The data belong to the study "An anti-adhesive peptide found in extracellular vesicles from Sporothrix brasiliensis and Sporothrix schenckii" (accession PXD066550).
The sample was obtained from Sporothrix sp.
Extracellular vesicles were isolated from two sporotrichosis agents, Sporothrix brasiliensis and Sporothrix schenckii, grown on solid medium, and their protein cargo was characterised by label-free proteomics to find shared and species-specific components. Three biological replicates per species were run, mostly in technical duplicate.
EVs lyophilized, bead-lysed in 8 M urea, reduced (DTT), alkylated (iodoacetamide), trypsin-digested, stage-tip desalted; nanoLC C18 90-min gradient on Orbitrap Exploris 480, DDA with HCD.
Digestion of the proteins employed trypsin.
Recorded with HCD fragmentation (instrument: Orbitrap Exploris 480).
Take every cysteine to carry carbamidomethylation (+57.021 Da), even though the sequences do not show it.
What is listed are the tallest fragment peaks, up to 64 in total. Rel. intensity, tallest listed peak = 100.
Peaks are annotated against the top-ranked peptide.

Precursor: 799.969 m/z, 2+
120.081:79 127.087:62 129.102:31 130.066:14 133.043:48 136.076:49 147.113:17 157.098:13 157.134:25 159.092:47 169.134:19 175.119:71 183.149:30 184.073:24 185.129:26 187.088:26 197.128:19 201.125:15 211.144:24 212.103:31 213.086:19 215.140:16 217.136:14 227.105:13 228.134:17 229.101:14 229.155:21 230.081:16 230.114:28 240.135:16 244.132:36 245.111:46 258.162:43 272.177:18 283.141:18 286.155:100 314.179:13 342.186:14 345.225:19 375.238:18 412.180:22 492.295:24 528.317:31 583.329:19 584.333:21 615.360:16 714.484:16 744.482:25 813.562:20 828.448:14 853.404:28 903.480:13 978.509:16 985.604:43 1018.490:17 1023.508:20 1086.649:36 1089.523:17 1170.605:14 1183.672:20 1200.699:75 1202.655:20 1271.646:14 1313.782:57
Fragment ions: b2+ at 286.155 | y11+ at 1200.699 | y1+ at 175.119 | y12+ at 1313.782 | immonium W at 159.092 | a2+ at 258.162 | y9+ at 985.604 | y10+ at 1086.649 | y11-NH3+ at 1183.672 | y7+ at 813.562 | y3+ at 375.238 | y6+ at 714.484
Plausible peptides:
  VWINTGDVILLSLR (confidence 99%)
Modifications: none | Molecular formula: C74H123N19O20 | Theoretical neutral mass: 1597.9192 Da | Intensity explained: 31% | Cleavages seen: 8 of 13 | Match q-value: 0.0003 | Stretches of unproven order: V1-W2, G6-D7, S12-L13